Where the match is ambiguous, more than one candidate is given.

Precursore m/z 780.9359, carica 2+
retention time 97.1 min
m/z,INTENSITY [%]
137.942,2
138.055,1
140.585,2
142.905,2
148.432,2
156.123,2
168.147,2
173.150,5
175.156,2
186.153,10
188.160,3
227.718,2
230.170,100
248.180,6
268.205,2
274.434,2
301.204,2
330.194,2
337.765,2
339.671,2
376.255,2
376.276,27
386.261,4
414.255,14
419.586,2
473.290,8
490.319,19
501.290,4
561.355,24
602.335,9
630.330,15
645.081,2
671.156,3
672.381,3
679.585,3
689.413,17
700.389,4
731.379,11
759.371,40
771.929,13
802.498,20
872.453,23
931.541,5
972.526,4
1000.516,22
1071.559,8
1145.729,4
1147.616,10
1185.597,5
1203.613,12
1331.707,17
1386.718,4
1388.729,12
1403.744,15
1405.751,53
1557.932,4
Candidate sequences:
* (+229.16)-PSSEELQANK(+229.16) [99%]
Neutral mass: 1559.857 Da
Order taken from the database: P1-S2
Identified fragments:
tag ion: 230.170
y1: 376.276
a2: 386.261
b2: 414.255
a3: 473.290
y2: 490.319
b3: 501.290
y3: 561.355
a4: 602.335
b4: 630.330
y4: 689.413
a5: 731.379
b5: 759.371
precursor-H2O++: 771.929
y5: 802.498
b6: 872.453
y6: 931.541
a7: 972.526
b7: 1000.516
b8: 1071.559
y8: 1147.616
b9: 1185.597

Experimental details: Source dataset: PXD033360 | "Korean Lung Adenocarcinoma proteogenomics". The sample was sourced from Homo sapiens. The sample: material: lung tissue; clinical group: never-smoker lung adenocarcinoma without EGFR or ALK alteration; extract: tryptic peptides, high-pH reversed-phase fraction, global proteome; fraction: 5. Peptides were produced with trypsin as the protease. Spectra from Q Exactive, fragmentation method HCD.